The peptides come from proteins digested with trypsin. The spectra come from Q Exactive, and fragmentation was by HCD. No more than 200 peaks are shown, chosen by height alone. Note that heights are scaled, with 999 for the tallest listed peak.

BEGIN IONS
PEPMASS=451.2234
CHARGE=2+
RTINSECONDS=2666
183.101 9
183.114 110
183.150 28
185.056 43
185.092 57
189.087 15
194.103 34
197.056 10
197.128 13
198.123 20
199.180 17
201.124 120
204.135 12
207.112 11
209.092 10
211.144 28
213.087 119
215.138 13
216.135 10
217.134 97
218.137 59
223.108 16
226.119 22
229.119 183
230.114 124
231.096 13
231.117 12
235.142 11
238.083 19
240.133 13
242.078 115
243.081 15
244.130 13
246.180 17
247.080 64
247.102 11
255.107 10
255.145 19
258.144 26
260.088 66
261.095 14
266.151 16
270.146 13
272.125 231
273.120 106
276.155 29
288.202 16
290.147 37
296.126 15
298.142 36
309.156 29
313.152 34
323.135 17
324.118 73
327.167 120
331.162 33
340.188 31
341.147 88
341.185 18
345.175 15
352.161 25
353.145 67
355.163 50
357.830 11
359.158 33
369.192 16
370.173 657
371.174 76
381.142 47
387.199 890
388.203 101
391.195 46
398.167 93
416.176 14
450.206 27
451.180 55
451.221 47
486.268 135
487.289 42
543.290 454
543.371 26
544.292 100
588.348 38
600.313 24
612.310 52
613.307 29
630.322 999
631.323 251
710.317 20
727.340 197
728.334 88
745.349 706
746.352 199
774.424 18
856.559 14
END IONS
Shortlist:
1. [Carbamyl]-LDSGVPDR, 90%
Calculated monoisotopic mass: 900.4301 Da
Error: +2.4 ppm
Share of listed intensity explained: 69%
Cleavages seen: 6 of 7
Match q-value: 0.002
Precursor neutral mass: 900.432 Da
Order not shown by the fragments: D7-R8
Peak annotations: 185.092 [int(PD-28)], 197.128 [int(VP)], 213.087 [int(PD)], 242.078 [int(DSG-18)], 243.081 [int(DSG-18) iso1], 244.130 [a2], 260.088 [int(DSG)], 272.125 [b2], 273.120 [y2-17], 290.147 [y2], 331.162 [a3], 341.147 [b3-18], 341.185 [int(SGVP)], 359.158 [b3], 369.192 [y3-18], 370.173 [y3-17], 371.174 [y3-17 iso1], 387.199 [y3], 388.203 [y3 iso1], 398.167 [b4-18], 416.176 [b4], 451.221 [p(2+)], 486.268 [y4], 543.290 [y5], 544.292 [y5 iso1], 630.322 [y6], 631.323 [y6 iso1], 745.349 [y7], 746.352 [y7 iso1]